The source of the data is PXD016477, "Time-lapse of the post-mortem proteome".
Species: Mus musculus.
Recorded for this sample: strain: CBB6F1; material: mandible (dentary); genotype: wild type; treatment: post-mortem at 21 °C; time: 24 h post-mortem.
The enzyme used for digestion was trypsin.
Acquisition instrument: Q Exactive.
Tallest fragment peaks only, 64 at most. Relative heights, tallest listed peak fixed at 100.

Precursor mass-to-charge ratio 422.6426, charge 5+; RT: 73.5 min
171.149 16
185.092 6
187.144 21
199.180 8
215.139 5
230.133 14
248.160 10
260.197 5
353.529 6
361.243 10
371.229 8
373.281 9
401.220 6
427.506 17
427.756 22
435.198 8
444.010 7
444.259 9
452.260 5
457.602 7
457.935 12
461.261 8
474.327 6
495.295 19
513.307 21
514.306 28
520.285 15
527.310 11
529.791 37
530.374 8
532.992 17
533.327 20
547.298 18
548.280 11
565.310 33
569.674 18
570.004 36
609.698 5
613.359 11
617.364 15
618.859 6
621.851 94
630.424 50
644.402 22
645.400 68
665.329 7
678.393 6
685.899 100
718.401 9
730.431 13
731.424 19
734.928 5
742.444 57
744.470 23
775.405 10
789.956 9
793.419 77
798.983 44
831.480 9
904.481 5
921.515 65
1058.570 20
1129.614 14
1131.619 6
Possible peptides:
  (-17.03)-QTATQLLKLAHKYRPETK (confidence 99%)
Modifications: cyclisation to pyroglutamate on the N-terminus | Molecular formula: C95H157N27O27 | Calculated mass: 2108.1742 Da | Bond coverage: 9 of 17 | Taxon: Mus musculus | Observed mass: 2108.177 Da
Annotated peaks: 185.092 a(2) | 248.160 y(2) | 353.529 y(8)+++ | 452.260 y(7)-H2O++ | 457.602 y(11)+++ | 461.261 y(7)++ | 495.295 y(12)+++ | 529.791 y(8)++ | 532.992 y(13)+++ | 533.327 y(13)+++ isotope | 565.310 y(9)++ | 621.851 y(10)++ | 685.899 y(11)++ | 742.444 y(12)++ | 775.405 y(6)-H2O | 793.419 y(6) | 798.983 y(13)++ | 904.481 y(7)-NH3 | 921.515 y(7) | 1058.570 y(8) | 1129.614 y(9)